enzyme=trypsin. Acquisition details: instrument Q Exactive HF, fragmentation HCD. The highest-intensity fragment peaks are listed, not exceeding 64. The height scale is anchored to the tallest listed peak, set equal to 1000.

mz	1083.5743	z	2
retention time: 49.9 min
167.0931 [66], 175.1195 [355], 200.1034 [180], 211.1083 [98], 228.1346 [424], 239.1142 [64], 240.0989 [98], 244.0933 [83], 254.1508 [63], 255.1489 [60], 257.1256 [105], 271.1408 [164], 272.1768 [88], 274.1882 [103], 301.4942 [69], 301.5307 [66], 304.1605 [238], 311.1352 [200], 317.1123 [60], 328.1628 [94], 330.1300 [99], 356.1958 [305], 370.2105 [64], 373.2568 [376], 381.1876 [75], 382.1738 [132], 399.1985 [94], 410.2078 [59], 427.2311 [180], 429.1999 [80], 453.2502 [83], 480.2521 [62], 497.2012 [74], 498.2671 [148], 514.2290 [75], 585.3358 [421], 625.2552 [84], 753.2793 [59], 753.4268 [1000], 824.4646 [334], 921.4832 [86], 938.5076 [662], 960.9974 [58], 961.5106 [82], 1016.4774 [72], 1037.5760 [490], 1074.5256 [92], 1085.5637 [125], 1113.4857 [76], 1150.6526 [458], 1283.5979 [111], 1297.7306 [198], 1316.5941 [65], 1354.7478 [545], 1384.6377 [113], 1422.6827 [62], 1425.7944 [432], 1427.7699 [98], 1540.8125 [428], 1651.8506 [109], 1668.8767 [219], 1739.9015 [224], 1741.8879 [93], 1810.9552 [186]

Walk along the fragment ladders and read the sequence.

A precursor at m/z 1083.5743 with charge 2+ means a neutral mass of 2165.134 Da.

Reading the y ions from the C-terminus, with water plus a proton (19.018) as the start:
y1 175.1195: +156.1017 = R
y2 274.1882: +99.0687 = V
y3 373.2568: +99.0686 = V
y5 585.3358: +212.0790 = a gap that fits D + P (order open)
y7 753.4268: +168.0910 = a gap that fits A + P (order open)
y8 824.4646: +71.0378 = A
y9 938.5076: +114.0430 = N
y10 1037.5760: +99.0684 = V
y11 1150.6526: +113.0766 = L/I
y12 1297.7306: +147.0780 = F
y13 1354.7478: +57.0172 = G
y14 1425.7944: +71.0466 = A
y15 1540.8125: +115.0181 = D
y16 1668.8767: +128.0642 = Q
y17 1739.9015: +71.0248 = A
y18 1810.9552: +71.0537 = A
From the final y ion to the whole peptide (MH+): 355.19 = residues left unassigned

b series, N-terminal residue first, counted from a proton (1.007):
b2 228.1346: +227.1273 = a gap that fits A + R, or L/I + N, or Q + V (order open)
b3 356.1958: +128.0612 = Q
b4 427.2311: +71.0353 = A
b5 498.2671: +71.0360 = A
b? 1016.4774: +518.2103 = residues left unassigned

Sequence with mass gaps: [227.1273 Da]QAAQDAGFLVNA[168.0910 Da][212.0790 Da]VVR. Mass does not tell L from I, so L stands for either.

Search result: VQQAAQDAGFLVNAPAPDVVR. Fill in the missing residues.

- VQ: calculated 227.127, observed 227.1273
- PA: calculated 168.090, observed 168.0910
- PD: calculated 212.080, observed 212.0790
Whole peptide: calculated 2165.123 Da, measured 2165.134.

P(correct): 99%
Peak labels: {"y1": 175.1195, "internal QA": 200.1034, "b2-NH3": 211.1083, "b2": 228.1346, "internal QD": 244.0933, "internal QQ": 257.1256, "internal QAA": 271.1408, "y2": 274.1882, "internal QQA": 328.1628, "b3": 356.1958, "y3": 373.2568, "internal QQAA": 399.1985, "b4-NH3": 410.2078, "b4": 427.2311, "b5-H2O": 480.2521, "b5": 498.2671, "y5": 585.3358, "y7": 753.4268, "y8": 824.4646, "y9-NH3": 921.4832, "y9": 938.5076, "y19-H2O++": 960.9974, "b10": 1016.4774, "y10": 1037.5760, "y11": 1150.6526, "y12": 1297.7306, "y13": 1354.7478, "y14": 1425.7944, "y15": 1540.8125, "y16-NH3": 1651.8506, "y16": 1668.8767, "y17": 1739.9015, "y18": 1810.9552}